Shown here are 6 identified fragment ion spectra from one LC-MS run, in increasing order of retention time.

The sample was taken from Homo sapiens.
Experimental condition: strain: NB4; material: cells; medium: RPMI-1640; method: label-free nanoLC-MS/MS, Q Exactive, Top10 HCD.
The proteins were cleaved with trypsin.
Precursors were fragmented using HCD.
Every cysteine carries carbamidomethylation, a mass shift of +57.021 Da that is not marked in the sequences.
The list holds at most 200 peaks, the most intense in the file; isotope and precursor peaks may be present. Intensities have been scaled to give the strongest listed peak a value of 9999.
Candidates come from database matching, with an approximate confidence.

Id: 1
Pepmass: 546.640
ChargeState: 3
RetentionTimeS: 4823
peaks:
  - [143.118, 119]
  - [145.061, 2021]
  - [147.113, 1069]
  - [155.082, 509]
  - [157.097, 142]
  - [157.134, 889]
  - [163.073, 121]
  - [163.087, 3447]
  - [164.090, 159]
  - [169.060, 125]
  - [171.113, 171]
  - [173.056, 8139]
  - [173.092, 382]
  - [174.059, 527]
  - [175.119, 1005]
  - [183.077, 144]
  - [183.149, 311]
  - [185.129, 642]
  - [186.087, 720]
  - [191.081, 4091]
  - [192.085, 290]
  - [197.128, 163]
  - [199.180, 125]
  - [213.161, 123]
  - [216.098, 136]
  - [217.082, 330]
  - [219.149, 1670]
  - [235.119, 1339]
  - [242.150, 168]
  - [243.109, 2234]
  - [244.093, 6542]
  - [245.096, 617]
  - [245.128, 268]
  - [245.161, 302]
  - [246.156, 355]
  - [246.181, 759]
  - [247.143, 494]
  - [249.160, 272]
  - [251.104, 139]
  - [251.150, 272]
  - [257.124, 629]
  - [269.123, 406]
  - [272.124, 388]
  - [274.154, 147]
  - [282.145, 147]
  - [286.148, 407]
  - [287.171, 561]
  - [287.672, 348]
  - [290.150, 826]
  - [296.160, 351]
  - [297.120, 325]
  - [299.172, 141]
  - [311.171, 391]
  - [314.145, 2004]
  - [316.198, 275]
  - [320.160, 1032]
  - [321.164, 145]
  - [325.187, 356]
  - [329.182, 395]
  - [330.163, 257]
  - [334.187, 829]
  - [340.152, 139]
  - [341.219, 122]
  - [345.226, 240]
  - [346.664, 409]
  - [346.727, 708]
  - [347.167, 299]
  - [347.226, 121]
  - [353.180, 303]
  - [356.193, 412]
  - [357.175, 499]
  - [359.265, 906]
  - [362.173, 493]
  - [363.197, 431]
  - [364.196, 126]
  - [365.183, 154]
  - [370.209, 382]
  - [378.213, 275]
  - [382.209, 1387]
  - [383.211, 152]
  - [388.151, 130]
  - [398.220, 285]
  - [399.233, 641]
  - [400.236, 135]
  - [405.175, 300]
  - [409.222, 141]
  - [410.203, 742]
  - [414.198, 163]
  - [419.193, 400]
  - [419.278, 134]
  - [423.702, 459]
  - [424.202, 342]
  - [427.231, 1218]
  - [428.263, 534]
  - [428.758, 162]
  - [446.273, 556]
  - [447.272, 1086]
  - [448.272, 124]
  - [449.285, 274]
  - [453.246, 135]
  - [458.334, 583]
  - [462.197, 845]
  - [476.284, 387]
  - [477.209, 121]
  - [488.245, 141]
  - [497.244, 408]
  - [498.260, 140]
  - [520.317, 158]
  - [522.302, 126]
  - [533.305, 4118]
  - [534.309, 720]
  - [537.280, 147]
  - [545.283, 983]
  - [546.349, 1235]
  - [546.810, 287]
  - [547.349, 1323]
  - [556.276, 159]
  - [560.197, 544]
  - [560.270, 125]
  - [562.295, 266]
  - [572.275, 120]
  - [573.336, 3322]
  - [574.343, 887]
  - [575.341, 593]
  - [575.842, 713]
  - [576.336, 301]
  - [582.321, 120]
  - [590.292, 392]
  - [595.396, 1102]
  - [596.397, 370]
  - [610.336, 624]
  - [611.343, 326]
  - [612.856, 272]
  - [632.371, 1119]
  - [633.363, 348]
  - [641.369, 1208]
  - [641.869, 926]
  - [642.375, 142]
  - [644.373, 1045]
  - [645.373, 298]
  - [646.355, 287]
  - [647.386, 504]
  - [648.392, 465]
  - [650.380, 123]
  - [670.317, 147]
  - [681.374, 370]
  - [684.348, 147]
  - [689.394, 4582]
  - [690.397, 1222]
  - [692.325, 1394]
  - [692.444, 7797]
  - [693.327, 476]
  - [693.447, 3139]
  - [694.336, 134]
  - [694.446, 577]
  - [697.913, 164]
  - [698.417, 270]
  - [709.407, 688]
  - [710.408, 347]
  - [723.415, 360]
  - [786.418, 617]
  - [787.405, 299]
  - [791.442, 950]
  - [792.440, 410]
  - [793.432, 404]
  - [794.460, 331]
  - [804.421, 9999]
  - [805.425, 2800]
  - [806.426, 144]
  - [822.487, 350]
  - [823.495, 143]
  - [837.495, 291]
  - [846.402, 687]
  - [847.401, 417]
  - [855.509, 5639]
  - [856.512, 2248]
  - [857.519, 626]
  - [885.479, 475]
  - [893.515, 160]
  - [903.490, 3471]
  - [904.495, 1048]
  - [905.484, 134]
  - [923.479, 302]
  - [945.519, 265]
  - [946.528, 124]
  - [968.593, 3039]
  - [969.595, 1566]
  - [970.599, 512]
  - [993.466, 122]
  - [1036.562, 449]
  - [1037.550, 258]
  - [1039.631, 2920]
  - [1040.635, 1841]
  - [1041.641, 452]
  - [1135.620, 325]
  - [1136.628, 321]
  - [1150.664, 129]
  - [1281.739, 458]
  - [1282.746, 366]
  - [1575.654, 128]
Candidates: {"(+43.01)-EALGGQALYPHVLVK": "near certain"}
Monoisotopic mass: 1636.8937 Da | Protein: Heterogeneous nuclear ribonucleoprotein U-like protein 1 (HNRNPUL1, Q9BUJ2) | Location: 361-375 | Organism: Homo sapiens | Residues the ladder does not order: G5-Q6
Peak labels: 173.056 (b1), 692.444 (y6), 244.093 (b2), 855.509 (y7), 689.394 (y13-NH3++), 693.447 (y6 M+1), 968.593 (y8), 1039.631 (y9), 856.512 (y7 M+1), 243.109 (int GGQ), 145.061 (a1), 314.145 (int GGQA), 1040.635 (y9 M+1), 969.595 (y8 M+1), 235.119 (int PH), 641.369 (y12++), 595.396 (y5), 447.272 (int PHVL), 147.113 (y1), 641.869 (y12++ M+1), 359.265 (y3), 157.134 (int AL-CO), 334.187 (int PHV), 246.181 (y2), 186.087 (int GQ), 346.727 (y6++), 185.129 (int AL), 257.124 (int GQA), 857.519 (y7 M+2), 245.096 (b2 M+1), 458.334 (y4), 694.446 (y6 M+2), 428.263 (y7++), 174.059 (b1 M+1), 970.599 (y8 M+2), 357.175 (b3), 1281.739 (y12), 1041.641 (y9 M+2), 356.193 (int LGGQ), 329.182 (a3), 476.284 (y8-NH3++), 370.209 (int GQAL), 596.397 (y5 M+1), 1282.746 (y12 M+1), 449.285 (int HVLV), 612.856 (y11++), 698.417 (y13++ M+1), 171.113 (int LG), 242.150 (int ALG), 697.913 (y13++), 414.198 (b4), 520.317 (y9++), 670.317 (b7), 642.375 (y12++ M+2), 299.172 (int ALGG), 216.098 (a2), 1150.664 (y10-NH3), 448.272 (int PHVL M+1), 213.161 (int VL), 347.226 (y6++ M+1), 143.118 (int LG-CO)

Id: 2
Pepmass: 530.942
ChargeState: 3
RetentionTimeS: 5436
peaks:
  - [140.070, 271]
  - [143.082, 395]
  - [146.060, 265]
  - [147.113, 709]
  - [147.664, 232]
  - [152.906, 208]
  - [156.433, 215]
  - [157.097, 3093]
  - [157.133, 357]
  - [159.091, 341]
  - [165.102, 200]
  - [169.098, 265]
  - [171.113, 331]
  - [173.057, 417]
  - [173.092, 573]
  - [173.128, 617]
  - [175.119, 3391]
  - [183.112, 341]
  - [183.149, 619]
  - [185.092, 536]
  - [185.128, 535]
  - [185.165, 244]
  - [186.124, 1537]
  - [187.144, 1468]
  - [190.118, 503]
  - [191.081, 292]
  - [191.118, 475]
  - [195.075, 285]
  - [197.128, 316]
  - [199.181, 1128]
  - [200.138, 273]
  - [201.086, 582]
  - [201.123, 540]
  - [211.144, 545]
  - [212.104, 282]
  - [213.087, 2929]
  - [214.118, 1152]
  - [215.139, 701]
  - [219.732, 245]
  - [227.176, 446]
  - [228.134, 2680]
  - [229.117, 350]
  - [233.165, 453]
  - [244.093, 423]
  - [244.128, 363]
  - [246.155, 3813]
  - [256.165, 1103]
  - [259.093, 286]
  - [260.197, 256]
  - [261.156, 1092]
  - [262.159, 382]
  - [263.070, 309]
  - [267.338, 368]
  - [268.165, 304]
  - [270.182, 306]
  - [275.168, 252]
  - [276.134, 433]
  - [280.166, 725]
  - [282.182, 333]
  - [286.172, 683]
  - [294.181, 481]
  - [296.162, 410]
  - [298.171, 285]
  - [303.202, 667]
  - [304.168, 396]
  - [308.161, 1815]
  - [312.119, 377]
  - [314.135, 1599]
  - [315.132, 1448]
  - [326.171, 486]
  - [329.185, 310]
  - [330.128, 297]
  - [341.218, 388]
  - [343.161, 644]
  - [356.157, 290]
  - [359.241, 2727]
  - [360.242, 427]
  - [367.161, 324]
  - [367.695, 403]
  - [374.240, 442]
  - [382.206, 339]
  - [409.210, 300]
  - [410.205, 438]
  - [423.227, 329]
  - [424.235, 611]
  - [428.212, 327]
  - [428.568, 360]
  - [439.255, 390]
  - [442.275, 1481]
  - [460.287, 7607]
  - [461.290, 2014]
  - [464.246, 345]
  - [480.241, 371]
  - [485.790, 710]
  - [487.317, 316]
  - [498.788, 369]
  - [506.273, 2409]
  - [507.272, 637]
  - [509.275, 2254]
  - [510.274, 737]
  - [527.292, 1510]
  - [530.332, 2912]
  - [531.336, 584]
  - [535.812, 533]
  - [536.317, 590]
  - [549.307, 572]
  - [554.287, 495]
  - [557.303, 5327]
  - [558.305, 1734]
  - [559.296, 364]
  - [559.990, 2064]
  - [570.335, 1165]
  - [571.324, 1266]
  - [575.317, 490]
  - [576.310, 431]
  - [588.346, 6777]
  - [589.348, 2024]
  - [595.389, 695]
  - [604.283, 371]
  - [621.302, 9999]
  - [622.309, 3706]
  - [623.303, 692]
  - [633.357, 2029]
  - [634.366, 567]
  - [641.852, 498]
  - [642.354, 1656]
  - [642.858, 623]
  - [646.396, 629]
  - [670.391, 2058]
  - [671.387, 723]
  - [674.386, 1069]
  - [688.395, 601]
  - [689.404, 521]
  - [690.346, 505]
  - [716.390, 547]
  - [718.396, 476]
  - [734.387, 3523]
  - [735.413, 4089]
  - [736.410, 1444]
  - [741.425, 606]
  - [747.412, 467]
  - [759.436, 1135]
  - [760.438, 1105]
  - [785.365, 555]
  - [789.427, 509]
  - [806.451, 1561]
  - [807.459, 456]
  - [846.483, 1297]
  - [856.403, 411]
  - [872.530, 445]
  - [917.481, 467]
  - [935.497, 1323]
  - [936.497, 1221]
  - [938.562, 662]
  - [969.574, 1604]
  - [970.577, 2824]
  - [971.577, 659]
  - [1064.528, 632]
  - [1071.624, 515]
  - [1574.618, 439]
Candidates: {"EAINVEQ(+0.98)AFQTIAR": "near certain"}
Monoisotopic mass: 1589.8049 Da | Protein: Ras-related protein Rab-7a (RAB7A, P51149) | Location: 158-171 | Organism: Homo sapiens | Residues the ladder does not order: E1-A2, I3-N4
Peak labels: 460.287 (y4), 588.346 (y5), 735.413 (y6), 246.155 (y2), 175.119 (y1), 359.241 (y3), 509.275 (b5-H2O), 589.348 (y5 M+1), 461.290 (y4 M+1), 806.451 (y7), 442.275 (y4-H2O), 736.410 (y6 M+1), 935.497 (y8), 571.324 (y5-NH3), 936.497 (y8 M+1), 570.335 (y5-H2O), 510.274 (b5-H2O M+1), 343.161 (int NVE), 1064.528 (y9), 201.086 (b2), 173.092 (a2), 785.365 (b7), 789.427 (y7-NH3), 917.481 (y8-H2O), 807.459 (y7 M+1), 410.205 (b4-H2O), 360.242 (y3 M+1), 856.403 (b8), 296.162 (b3-H2O), 312.119 (int EQ(+0.98)A-H2O), 464.246 (y12+++), 428.212 (b4), 330.128 (int EQ(+0.98)A)

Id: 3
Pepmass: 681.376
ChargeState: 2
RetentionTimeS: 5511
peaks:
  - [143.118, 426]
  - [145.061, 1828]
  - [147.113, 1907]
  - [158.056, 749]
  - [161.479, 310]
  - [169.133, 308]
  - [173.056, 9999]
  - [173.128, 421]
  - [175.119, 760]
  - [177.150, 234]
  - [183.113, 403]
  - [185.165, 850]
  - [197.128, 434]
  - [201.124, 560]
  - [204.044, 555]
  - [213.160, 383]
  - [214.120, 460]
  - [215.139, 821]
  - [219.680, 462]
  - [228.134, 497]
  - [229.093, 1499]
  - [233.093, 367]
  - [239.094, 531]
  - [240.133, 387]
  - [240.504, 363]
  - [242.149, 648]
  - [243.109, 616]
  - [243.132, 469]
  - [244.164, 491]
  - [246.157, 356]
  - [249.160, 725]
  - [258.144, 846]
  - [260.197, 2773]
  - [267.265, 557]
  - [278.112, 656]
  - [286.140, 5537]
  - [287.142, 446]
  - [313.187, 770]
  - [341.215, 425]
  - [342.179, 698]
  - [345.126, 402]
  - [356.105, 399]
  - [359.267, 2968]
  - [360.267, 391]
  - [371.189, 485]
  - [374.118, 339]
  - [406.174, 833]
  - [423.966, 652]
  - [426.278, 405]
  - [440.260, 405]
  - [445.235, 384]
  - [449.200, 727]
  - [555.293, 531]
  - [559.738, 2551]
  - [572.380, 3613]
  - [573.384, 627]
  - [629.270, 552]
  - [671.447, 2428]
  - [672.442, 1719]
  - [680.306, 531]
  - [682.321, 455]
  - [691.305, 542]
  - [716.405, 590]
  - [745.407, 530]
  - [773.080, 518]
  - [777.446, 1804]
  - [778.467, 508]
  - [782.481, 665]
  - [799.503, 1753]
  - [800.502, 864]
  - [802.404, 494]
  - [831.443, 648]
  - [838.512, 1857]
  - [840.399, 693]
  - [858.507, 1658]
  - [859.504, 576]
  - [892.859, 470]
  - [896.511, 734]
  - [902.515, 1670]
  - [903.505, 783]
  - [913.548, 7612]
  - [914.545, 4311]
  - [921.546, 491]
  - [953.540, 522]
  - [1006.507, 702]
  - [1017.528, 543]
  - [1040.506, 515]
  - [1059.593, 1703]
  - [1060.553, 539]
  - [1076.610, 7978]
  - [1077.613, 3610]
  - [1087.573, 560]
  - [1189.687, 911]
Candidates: {"(+43.01)-EIYNQVNVVLK": "near certain"}
Monoisotopic mass: 1360.7351 Da | Protein: CYFIP-related Rac1 interactor B (CYRIB, Q9NUQ9) | Location: 34-44 | Organism: Homo sapiens | Residues the ladder does not order: N7-V8
Peak labels: 173.056 (b1), 1076.610 (y9), 913.548 (y8), 286.140 (b2), 914.545 (y8 M+1), 572.380 (y5), 1077.613 (y9 M+1), 359.267 (y3), 260.197 (y2), 671.447 (y6), 147.113 (y1), 145.061 (a1), 799.503 (y7), 1059.593 (y9-NH3), 1189.687 (y10), 800.502 (y7 M+1), 185.165 (int VL-CO), 258.144 (a2), 406.174 (int YNQ), 313.187 (int VNV), 449.200 (b3), 342.179 (int NQV), 782.481 (y7-NH3), 278.112 (int YN), 573.384 (y5 M+1), 243.109 (int NQ), 691.305 (b5), 228.134 (int QV), 214.120 (int VN), 287.142 (b2 M+1), 360.267 (y3 M+1), 213.160 (int VL)

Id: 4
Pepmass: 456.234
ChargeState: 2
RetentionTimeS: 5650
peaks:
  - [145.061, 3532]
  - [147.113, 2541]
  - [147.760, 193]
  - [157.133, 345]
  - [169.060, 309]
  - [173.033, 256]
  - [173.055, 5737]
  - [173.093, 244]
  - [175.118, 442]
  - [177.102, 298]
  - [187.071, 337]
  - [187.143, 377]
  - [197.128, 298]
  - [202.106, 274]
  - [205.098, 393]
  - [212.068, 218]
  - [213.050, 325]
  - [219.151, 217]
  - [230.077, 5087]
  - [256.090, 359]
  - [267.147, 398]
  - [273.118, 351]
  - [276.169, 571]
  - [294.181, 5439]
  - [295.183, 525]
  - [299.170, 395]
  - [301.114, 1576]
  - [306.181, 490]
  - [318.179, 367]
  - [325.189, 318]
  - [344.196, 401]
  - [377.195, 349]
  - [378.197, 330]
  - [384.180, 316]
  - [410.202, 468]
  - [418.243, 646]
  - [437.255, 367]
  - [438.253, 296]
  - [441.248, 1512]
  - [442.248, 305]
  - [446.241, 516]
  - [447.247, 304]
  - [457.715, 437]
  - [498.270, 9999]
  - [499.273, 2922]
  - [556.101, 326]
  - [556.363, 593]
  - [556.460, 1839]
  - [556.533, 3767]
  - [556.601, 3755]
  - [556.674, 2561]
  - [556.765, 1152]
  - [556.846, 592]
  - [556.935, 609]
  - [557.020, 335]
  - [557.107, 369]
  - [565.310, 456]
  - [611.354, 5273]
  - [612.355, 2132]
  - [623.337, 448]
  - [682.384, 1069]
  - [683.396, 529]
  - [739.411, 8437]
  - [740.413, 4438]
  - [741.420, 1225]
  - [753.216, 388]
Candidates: {"(+43.01)-EGALGFFK": "near certain"}
Monoisotopic mass: 910.4549 Da | Protein: Mitochondrial thiamine pyrophosphate carrier (SLC25A19, Q9HC21) | Location: 276-283 | Organism: Homo sapiens | Residues the ladder does not order: none
Peak labels: 498.270 (y4), 739.411 (y7), 173.055 (b1), 294.181 (y2), 611.354 (y5), 230.077 (b2), 740.413 (y7 M+1), 145.061 (a1), 499.273 (y4 M+1), 147.113 (y1), 612.355 (y5 M+1), 301.114 (b3), 441.248 (y3), 741.420 (y7 M+2), 682.384 (y6), 276.169 (y2-H2O), 295.183 (y2 M+1), 306.181 (y5++), 299.170 (int GALG), 205.098 (int GF), 318.179 (int LGF), 273.118 (a3), 442.248 (y3 M+1), 177.102 (int GF-CO), 212.068 (b2-H2O)

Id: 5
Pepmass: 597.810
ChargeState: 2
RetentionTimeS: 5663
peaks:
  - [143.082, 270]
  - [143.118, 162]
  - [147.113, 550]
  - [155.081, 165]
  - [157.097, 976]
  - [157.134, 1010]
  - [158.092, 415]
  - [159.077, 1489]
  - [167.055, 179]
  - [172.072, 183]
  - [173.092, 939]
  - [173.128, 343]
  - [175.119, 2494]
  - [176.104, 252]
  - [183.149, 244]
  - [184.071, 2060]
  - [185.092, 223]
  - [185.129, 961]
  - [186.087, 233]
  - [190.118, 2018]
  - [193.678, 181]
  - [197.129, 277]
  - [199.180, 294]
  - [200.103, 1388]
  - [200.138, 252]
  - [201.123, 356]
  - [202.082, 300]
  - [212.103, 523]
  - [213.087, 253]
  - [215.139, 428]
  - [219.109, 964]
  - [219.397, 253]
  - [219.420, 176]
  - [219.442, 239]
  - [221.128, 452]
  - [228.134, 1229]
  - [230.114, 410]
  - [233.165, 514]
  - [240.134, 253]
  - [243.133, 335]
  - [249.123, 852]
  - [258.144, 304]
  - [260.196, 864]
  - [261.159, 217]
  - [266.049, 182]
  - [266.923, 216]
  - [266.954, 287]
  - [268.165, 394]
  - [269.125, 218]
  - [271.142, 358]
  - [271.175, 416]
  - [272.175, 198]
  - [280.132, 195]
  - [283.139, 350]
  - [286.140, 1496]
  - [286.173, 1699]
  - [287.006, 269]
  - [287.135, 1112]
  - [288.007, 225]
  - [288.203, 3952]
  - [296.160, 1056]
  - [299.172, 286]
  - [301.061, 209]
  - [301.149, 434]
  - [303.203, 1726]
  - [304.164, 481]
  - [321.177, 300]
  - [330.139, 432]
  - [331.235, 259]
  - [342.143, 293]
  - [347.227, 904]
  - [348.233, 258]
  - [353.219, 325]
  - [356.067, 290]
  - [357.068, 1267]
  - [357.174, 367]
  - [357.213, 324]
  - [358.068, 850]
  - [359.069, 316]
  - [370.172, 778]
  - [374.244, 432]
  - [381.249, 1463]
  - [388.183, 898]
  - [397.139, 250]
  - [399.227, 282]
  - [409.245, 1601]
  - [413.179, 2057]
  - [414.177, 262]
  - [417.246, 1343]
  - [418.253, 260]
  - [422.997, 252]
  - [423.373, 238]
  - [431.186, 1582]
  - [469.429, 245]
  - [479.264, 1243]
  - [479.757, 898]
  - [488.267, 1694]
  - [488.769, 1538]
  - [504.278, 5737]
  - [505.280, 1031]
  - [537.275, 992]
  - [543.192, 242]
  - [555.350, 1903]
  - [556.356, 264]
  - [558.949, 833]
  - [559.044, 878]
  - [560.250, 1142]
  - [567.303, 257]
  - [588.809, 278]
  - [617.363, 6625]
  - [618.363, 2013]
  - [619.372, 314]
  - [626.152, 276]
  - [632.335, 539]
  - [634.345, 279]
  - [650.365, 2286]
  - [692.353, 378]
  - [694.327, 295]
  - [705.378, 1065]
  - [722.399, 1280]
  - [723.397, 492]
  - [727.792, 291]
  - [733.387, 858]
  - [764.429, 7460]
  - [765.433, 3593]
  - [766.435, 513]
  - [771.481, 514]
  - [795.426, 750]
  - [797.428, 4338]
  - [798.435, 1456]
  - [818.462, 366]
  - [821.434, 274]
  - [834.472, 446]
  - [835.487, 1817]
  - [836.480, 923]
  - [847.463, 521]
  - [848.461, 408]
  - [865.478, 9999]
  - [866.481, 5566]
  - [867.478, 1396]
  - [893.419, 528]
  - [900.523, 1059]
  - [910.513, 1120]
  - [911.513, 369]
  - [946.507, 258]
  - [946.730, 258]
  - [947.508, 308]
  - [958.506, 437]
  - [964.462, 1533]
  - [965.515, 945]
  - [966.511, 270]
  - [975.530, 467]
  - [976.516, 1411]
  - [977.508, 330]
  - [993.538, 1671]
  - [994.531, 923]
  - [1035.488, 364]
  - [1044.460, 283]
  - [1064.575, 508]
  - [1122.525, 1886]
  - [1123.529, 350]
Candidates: {"(+43.01)-SAQTFLSEIR": "near certain"}
Monoisotopic mass: 1193.6041 Da | Residues the ladder does not order: none
Peak labels: 865.478 (y7), 764.429 (y6), 617.363 (y5), 504.278 (y4), 866.481 (y7 M+1), 288.203 (y2), 765.433 (y6 M+1), 175.119 (y1), 184.071 (b2-H2O), 413.179 (b4-H2O), 618.363 (y5 M+1), 488.267 (y8-H2O++), 993.538 (y8), 431.186 (b4), 488.769 (y8-H2O++ M+1), 976.516 (y8-NH3), 867.478 (y7 M+2), 200.103 (int AQ), 417.246 (y3), 560.250 (b5-H2O), 505.280 (y4 M+1), 249.123 (int TF), 212.103 (int QT-H2O), 847.463 (y7-H2O), 233.165 (int FL-CO), 766.435 (y6 M+2), 1064.575 (y9), 975.530 (y8-H2O), 221.128 (int TF-CO), 301.149 (int AQT), 330.139 (b3), 215.139 (int EI-CO), 271.175 (y2-NH3), 158.092 (y1-NH3), 230.114 (int QT), 848.461 (y7-H2O M+1), 201.123 (int LS), 283.139 (int AQT-H2O), 173.128 (int LS-CO), 243.133 (int EI), 619.372 (y5 M+2), 202.082 (b2), 588.809 (p-H2O++), 418.253 (y3 M+1), 261.159 (int FL)

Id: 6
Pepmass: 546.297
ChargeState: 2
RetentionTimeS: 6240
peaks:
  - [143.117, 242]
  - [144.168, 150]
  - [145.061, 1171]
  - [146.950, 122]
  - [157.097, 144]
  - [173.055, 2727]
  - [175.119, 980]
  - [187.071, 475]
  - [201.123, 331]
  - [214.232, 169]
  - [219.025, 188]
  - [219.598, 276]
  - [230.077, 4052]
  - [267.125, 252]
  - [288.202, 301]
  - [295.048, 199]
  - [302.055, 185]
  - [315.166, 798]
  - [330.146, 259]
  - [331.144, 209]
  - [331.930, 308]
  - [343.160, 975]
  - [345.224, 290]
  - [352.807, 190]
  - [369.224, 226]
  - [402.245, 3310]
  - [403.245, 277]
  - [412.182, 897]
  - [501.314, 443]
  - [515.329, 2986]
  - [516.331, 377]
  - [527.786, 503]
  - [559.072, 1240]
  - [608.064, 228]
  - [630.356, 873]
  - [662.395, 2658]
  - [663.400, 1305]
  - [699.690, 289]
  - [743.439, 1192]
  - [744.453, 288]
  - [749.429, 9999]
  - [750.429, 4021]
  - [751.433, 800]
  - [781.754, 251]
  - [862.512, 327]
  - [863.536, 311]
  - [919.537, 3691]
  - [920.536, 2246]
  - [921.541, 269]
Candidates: {"(+43.01)-EGLSFLGGLR": "near certain"}
Monoisotopic mass: 1090.5771 Da | Protein: Rab11 family-interacting protein 1 (RAB11FIP1, Q6WKZ4) | Location: 297-306 | Organism: Homo sapiens | Residues the ladder does not order: none
Peak labels: 749.429 (y7), 230.077 (b2), 750.429 (y7 M+1), 919.537 (y9), 402.245 (y4), 515.329 (y5), 173.055 (b1), 662.395 (y6), 920.536 (y9 M+1), 663.400 (y6 M+1), 145.061 (a1), 175.119 (y1), 343.160 (b3), 412.182 (b4-H2O), 751.433 (y7 M+2), 315.166 (a3), 516.331 (y5 M+1), 201.123 (int LS), 862.512 (y8), 288.202 (y2), 345.224 (y3), 403.245 (y4 M+1), 921.541 (y9 M+2)